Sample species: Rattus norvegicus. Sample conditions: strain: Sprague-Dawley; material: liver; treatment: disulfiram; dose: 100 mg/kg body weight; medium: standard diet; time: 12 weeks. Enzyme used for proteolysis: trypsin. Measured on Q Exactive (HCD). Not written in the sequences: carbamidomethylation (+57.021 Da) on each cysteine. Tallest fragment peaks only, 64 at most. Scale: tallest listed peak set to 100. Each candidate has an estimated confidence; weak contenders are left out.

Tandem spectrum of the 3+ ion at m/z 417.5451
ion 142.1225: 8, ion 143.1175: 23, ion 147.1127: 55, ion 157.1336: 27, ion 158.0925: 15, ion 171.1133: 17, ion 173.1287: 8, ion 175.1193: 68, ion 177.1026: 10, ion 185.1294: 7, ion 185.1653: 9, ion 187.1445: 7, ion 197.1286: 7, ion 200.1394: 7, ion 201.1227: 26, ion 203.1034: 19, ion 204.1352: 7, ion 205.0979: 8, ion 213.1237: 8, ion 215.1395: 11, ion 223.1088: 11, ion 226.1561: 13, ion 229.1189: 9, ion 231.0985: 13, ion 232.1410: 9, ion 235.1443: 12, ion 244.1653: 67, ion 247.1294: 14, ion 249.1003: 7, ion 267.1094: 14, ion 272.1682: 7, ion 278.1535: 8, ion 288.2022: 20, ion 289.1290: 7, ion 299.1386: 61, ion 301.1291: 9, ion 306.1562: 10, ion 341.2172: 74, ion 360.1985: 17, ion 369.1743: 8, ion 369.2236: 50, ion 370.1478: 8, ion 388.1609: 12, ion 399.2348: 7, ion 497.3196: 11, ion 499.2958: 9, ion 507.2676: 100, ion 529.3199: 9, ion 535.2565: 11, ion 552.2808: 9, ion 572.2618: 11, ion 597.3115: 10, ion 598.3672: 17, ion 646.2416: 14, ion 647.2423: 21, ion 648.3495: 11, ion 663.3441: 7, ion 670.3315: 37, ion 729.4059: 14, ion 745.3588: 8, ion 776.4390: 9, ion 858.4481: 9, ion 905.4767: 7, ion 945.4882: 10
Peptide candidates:
* FGTSEMTKPPR, 99%
Modifications: none
Molecular formula: C54H87N15O17S
Calculated mass: 1249.6125 Da
Error: +0.8 ppm
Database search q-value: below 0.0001
Protein match: E3 SUMO-protein ligase RanBP2 (Ranbp2, A0A8I5YC36)
Measured neutral mass: 1249.613 Da
Residues the ladder does not order: none
What each peak is: 175.1193 y1; 272.1682 y2; 369.2236 y3; 497.3196 y4; 598.3672 y5; 729.4059 y6; 858.4481 y7; 945.4882 y8; 552.2808 y10^2+; 205.0979 b2; 158.0925 y1-NH3; 177.1026 a2; 278.1535 a3